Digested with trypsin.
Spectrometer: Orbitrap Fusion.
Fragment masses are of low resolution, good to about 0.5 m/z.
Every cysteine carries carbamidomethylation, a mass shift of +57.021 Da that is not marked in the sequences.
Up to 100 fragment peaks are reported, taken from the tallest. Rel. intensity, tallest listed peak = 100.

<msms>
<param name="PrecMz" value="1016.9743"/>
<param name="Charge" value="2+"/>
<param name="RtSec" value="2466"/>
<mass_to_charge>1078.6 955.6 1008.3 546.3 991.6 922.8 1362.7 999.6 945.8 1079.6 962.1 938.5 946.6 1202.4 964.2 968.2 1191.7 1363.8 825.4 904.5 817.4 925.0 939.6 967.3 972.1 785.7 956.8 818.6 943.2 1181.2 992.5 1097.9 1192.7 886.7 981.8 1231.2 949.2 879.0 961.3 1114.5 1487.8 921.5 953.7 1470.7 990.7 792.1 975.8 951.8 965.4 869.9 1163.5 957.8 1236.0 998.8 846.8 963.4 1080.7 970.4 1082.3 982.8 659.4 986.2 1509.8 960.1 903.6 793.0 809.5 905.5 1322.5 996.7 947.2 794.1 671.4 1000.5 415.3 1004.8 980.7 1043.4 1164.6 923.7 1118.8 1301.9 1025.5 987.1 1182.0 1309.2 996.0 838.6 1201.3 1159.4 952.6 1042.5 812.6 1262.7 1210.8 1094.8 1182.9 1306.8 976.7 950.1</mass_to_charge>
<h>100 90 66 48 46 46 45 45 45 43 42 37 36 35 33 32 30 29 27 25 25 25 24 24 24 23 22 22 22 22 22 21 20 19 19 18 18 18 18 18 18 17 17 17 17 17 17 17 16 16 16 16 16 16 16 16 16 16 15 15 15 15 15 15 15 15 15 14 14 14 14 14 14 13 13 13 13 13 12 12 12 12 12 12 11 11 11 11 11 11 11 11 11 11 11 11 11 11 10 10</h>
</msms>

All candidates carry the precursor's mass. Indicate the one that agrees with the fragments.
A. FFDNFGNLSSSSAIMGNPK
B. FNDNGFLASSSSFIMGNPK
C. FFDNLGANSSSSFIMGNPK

Candidate A: FFDNFGNLSSSSAIMGNPK. Matched b and y ions: 17 for A, 8 for B and 10 for C.

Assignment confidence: secure
Labelled peaks:
y4 415.3
y5 546.3
y6 659.4
b5 671.4
y16++ 812.6
y8 817.4
b7-NH3 825.4
y17++ 869.9
y9 904.5
y9 iso1 905.5
b8-NH3 938.5
b8-NH3 iso1 939.6
b8 955.6
b8 iso1 956.8
y10 991.6
y10 iso1 992.5
p-H2O++ 1008.3
b9-NH3 1025.5
b9 1042.5
y11 1078.6
y11 iso1 1079.6
y12 1191.7
y12 iso1 1192.7
y14 1362.7
y14 iso1 1363.8
b14-NH3 1470.7
b14 1487.8
y15 1509.8